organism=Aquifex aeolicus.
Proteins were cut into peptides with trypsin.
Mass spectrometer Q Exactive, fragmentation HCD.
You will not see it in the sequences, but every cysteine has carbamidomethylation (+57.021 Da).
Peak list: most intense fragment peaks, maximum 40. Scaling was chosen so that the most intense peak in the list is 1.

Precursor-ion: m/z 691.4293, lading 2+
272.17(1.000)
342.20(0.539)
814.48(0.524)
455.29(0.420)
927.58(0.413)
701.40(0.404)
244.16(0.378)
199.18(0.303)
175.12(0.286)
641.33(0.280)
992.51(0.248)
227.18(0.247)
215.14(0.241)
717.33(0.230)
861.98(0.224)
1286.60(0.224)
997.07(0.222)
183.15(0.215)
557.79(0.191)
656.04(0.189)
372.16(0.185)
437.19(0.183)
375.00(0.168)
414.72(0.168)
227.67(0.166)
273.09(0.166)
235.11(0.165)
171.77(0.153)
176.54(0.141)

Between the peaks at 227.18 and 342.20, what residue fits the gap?
The residue matching the gap of 115.02 is aspartate (D), residue mass 115.03.

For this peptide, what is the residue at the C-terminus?
R = arginine.

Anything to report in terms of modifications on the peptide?
No, none.

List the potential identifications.
  IIDLLIANVNKR (near certain, 99%)

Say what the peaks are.
ion	m/z
y1	175.12
a2	199.18
b2	227.18
b3	342.20
b4	455.29
y6	701.40
y7	814.48
y8	927.58